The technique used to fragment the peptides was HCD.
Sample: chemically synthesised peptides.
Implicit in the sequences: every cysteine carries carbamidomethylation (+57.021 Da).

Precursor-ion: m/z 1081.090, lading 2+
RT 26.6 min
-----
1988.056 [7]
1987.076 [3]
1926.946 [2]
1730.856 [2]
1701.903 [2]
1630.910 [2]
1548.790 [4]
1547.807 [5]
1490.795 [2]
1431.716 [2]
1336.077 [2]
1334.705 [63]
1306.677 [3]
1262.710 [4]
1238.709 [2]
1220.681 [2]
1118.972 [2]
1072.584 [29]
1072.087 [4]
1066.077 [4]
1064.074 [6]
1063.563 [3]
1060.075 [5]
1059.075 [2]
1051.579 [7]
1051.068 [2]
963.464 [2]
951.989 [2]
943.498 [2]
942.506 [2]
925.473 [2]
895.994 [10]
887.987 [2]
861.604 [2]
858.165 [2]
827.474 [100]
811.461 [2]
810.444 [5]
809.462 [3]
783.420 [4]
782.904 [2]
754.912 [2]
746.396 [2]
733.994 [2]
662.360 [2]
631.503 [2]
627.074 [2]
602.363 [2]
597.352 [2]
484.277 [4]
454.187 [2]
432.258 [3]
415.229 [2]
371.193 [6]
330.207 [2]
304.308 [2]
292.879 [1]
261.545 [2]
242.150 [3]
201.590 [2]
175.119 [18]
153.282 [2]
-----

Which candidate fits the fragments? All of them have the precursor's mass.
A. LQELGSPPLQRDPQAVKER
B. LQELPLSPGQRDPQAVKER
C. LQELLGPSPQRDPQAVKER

C

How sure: 99%
Peak assignments:
m/z 175.12: y1
m/z 432.26: y3
m/z 602.36: y5
m/z 827.47: y7
m/z 942.51: y8
m/z 662.36: y11^2+
m/z 782.90: y14^2+
m/z 895.99: y16^2+
m/z 242.15: b2
m/z 371.19: b3
m/z 484.28: b4
m/z 597.35: b5
m/z 1063.56: b10
m/z 1334.71: b12
m/z 1987.08: b18
m/z 415.23: y3-NH3
m/z 809.46: y7-H2O
m/z 810.44: y7-NH3
m/z 925.47: y8-NH3
m/z 1306.68: y11-NH3
m/z 1547.81: y14-NH3
m/z 1072.09: precursor-H2O^2+
m/z 1072.58: precursor-NH3^2+